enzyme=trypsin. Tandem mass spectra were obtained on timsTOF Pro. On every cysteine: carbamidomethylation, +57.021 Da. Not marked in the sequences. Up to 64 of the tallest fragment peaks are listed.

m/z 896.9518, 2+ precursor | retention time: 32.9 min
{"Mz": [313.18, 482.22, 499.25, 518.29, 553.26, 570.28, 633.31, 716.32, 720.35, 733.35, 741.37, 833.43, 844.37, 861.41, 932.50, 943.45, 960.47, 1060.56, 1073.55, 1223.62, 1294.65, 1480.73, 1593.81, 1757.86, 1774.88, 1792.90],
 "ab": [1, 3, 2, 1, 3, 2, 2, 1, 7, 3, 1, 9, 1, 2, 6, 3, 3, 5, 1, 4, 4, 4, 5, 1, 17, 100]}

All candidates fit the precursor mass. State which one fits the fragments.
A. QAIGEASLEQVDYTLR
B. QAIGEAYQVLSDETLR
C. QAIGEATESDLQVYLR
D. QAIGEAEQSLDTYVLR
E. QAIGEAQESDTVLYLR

Choice B (QAIGEAYQVLSDETLR). b and y ions that find a matching peak: 7 for A, 17 for B, 7 for C, 7 for D and 7 for E.

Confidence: confident
Peak annotations: p at 1792.90, y7 at 833.43, y6 at 720.35, y8 at 932.50, y9 at 1060.56, y14 at 1593.81, y11 at 1294.65, y10 at 1223.62, y13 at 1480.73, b9-NH3 at 943.45, b9 at 960.47, b6-NH3 at 553.26, b5-NH3 at 482.22, b7 at 733.35, b5 at 499.25, b8 at 861.41, b6 at 570.28, y5 at 633.31, b3 at 313.18, b10 at 1073.55, b7-NH3 at 716.32, b8-NH3 at 844.37, y4 at 518.29